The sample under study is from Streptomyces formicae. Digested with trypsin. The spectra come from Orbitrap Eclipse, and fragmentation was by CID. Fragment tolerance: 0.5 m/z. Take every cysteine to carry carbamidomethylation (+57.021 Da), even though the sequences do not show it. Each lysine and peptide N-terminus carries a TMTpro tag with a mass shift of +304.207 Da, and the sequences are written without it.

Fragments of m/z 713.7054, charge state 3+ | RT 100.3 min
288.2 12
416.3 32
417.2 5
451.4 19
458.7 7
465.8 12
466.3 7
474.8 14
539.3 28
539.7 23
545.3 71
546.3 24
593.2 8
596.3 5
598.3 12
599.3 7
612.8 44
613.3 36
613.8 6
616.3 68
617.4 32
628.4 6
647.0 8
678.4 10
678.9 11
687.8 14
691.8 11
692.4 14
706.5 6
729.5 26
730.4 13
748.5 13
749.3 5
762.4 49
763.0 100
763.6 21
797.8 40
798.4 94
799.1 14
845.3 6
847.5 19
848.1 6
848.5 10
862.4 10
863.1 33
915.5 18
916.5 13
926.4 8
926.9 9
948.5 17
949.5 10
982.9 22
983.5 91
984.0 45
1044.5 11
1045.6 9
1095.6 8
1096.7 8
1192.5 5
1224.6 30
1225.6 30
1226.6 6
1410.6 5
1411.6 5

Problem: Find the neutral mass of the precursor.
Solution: Multiplying (m/z − 1.00728) by 3 gives a neutral mass of 2138.094 Da.

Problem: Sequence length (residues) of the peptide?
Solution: It has 15 residues.

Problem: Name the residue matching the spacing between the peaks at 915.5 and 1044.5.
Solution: That is a gap of 129.0, so it matches glutamate (E) (residue mass 129.0).

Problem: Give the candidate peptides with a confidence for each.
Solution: GQEEVTFEWLAEQLR
Confidence: high

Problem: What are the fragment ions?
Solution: 288.2 (y2), 416.3 (y3), 417.2 (y3 isotope), 458.7 (y7++), 474.8 (b6++), 539.3 (b7-H2O++), 545.3 (y4), 546.3 (y4 isotope), 596.3 (y9++), 598.3 (y5-H2O), 612.8 (b8++), 616.3 (y5), 617.4 (y5 isotope), 647.0 (y10++), 729.5 (y6), 748.5 (b4), 749.3 (b4 isotope), 762.4 (b10++), 797.8 (b11++), 847.5 (b5), 862.4 (b12++), 915.5 (y7), 916.5 (y7 isotope), 926.9 (b13++), 948.5 (b6), 949.5 (b6 isotope), 983.5 (b14++), 1044.5 (y8), 1045.6 (y8 isotope), 1095.6 (b7), 1224.6 (b8), 1410.6 (b9), 1411.6 (b9 isotope)

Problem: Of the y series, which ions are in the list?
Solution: y2, y3, y4, y5, y6, y7, y8, y9 and y10.

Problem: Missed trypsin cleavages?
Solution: Count: 0.

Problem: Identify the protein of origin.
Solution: Uncharacterized protein (KY5_5412c, A0A291QF52), residues 16 to 30.

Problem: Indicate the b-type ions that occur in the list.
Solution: b4, b5, b6, b7, b8, b9, b10, b11, b12, b13 and b14.